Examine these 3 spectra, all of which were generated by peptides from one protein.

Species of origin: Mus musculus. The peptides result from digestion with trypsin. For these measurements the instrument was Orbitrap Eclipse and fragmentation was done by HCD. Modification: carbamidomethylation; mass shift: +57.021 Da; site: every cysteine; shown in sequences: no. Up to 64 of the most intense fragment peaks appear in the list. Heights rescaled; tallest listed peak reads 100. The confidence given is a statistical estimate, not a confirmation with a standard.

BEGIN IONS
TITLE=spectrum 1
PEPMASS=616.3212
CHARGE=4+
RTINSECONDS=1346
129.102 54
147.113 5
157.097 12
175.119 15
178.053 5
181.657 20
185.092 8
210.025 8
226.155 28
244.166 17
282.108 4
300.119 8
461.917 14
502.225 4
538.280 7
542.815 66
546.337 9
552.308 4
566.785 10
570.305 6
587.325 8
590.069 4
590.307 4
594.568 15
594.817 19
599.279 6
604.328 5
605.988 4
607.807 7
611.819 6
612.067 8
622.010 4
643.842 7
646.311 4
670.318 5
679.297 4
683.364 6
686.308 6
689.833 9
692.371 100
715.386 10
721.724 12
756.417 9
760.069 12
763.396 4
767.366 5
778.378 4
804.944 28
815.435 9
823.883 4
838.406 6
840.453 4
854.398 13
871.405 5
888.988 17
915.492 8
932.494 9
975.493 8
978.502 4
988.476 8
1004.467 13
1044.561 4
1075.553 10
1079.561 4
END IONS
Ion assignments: y1+ 175.119, y5+ 546.337, y8+ 815.435, y10++ 542.815, y12++ 643.842, y13++ 692.371, y13+++ 461.917, y14++ 756.417, y15++ 804.944, y17++ 888.988, y18+++ 622.010, y21+++ 721.724, y22+++ 760.069, y22++++ 570.305, y23++++ 594.568, b2+ 185.092, b3+ 300.119, b6+ 599.279, b7+ 686.308, b9+ 854.398, b14++ 689.833, b23+++ 763.396, y13-H2O++ 683.364, y20-H2O++ 1044.561, b3-H2O+ 282.108, a2+ 157.097, p-H2O++++ 611.819, p-NH3++++ 612.067, int PK 226.155, y23++++ iso1 594.817
Top hit: SPDGNKSPAPKPSDLRPGDVSGKR
Confidence: confident, 99%
Not ruled out: none in contention

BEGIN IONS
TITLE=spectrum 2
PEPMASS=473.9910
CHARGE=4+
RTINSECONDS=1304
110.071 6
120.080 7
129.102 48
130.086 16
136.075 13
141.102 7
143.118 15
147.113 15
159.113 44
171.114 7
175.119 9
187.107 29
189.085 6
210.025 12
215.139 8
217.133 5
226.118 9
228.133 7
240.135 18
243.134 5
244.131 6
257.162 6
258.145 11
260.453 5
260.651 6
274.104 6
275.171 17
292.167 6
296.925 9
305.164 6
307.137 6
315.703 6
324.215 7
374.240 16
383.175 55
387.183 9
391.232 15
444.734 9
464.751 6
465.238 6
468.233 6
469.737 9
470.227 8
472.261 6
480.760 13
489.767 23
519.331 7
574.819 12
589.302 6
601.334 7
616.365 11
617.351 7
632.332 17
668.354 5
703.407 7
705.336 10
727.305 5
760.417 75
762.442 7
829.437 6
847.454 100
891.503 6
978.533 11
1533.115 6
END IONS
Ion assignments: y1+ 147.113, y3+ 391.232, y4+ 519.331, y5++ 324.215, y6+ 762.442, y7+ 891.503, y8+ 978.533, y8++ 489.767, y10++ 574.819, y11++ 632.332, b2+ 257.162, y1-H2O+ 129.102, y1-NH3+ 130.086, y5-NH3++ 315.703, y8-H2O++ 480.760, b2-NH3+ 240.135, b2-H2O++ 120.080, b5-NH3++ 307.137, b6-H2O+ 727.305, p-NH3++++ 469.737, int GLS 258.145
Top hit: QKM(ox)PEDGLSEDKKPFK
Confidence: confident, 99%
Not ruled out: none in contention

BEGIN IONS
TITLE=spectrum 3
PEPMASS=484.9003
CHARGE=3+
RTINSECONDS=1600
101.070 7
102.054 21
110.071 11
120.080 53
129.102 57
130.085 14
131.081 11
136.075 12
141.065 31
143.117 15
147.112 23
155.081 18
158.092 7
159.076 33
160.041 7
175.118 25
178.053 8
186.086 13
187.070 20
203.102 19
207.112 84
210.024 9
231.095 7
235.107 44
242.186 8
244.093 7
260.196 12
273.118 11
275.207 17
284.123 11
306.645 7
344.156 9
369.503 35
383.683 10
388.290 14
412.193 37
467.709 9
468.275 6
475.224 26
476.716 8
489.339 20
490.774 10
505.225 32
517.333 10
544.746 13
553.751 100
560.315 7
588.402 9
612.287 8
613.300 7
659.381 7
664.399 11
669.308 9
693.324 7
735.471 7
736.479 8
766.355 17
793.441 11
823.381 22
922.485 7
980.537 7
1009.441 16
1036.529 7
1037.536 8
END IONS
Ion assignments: y1+ 147.112, y2+ 260.196, y3+ 388.290, y4+ 517.333, y5+ 664.399, y6+ 793.441, y7+ 922.485, y8+ 1036.529, b2+ 187.070, y1-H2O+ 129.102, y1-NH3+ 130.085, y2-H2O+ 242.186, a2+ 159.076, E immonium 102.054, F immonium 120.080, y8+ iso1 1037.536
Top hit: GETENEEFEKLK
Confidence: confident, 99%
Not ruled out: none in contention

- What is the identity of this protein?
  Caldesmon 1 (Cald1, E9QA15).

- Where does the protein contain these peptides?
  GETENEEFEKLK (520-531), QKMPEDGLSEDKKPFK (596-611), SPDGNKSPAPKPSDLRPGDVSGKR (728-751).

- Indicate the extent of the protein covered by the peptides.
  The protein has 768 residues and they cover 52 of them (7%).